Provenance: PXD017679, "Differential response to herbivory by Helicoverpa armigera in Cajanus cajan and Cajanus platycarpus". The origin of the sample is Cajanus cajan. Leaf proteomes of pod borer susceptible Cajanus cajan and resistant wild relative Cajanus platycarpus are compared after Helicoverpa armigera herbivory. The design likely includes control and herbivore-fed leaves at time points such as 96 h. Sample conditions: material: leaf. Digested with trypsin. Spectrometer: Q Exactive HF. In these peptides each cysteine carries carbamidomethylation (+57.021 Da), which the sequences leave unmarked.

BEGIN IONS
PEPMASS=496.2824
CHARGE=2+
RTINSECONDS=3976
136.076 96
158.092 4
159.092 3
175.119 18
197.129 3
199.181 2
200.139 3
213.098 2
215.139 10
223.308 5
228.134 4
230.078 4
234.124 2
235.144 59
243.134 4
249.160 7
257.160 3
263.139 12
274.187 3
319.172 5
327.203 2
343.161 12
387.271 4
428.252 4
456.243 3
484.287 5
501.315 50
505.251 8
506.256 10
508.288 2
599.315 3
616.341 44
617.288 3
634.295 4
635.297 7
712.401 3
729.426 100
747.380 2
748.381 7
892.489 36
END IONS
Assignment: VYLDNLVR (prob. 99%)
PTMs: none
Precursor mass error: +0.4 ppm
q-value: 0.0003
Species: Cajanus cajan
Observed mass: 990.550 Da
Order taken from the database: none
Assignments:
136.076 → Imm-Y
158.092 → y1-NH3
175.119 → y1
200.139 → int(NL-CO)
228.134 → int(NL)
230.078 → int(DN)
235.144 → a2
257.160 → y2-NH3
263.139 → b2
274.187 → y2
327.203 → int(NLV)
343.161 → int(LDN)
387.271 → y3
456.243 → int(LDNL)
484.287 → y4-NH3
501.315 → y4
599.315 → y5-NH3
616.341 → y5
712.401 → y6-NH3
729.426 → y6
892.489 → y7
Another precursor seems to contribute: ELLEWGSR (2+), giving b2 243.134, y3 319.172, y4 505.251, y5 634.295, y6 747.380